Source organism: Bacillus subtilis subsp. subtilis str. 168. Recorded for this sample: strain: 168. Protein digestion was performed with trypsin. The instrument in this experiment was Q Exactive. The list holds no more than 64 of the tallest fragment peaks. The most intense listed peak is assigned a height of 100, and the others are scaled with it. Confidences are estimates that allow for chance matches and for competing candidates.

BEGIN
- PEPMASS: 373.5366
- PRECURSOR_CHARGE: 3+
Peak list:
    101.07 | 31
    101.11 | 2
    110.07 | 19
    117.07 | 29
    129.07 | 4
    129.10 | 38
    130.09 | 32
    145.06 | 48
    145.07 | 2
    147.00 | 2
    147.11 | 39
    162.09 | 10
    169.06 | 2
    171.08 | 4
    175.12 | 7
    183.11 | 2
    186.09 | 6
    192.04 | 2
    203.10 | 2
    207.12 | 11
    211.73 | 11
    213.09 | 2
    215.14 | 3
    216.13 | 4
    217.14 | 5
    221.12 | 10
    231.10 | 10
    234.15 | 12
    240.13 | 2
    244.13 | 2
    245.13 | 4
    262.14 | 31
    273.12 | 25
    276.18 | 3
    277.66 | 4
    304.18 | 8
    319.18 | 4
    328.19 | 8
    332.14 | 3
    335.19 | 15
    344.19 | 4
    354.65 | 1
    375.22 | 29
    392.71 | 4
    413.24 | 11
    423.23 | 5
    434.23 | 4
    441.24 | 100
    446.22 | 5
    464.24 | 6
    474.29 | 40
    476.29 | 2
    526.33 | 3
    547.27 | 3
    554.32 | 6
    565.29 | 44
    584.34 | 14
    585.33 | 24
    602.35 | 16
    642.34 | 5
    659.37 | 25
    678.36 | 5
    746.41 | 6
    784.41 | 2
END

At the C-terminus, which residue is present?
Lysine (K)

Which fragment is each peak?
147.11 = y1 +K, 234.15 = y2 +S, 335.19 = y3 +T, 464.24 = y4 +E, 565.29 = y5 +T, 678.36 = y6 +I, 304.18 = b2 +RF, 441.24 = b3 +H, 221.12 = b3++, 554.32 = b4 +I, 277.66 = b4++, 328.19 = b5++ +T, 784.41 = b6 +E, 392.71 = b6++, 129.10 = y1-H2O, 130.09 = y1-NH3, 216.13 = y2-H2O, 446.22 = y4-H2O, 547.27 = y5-H2O, 423.23 = b3-H2O, 319.18 = b5-H2O++, 434.23 = b7-H2O++, 276.18 = a2, 413.24 = a3, 526.33 = a4, 203.10 = int. TE-CO, 213.09 = int. TE-H2O, 215.14 = int. IT, 231.10 = int. TE, 332.14 = int. TET, 101.11 = Imm-K, 110.07 = Imm-H

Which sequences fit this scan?
* RFHITETSK (confident)

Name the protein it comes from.
DNA-directed RNA polymerase subunit beta' (rpoC, P37871), residues 630 to 638.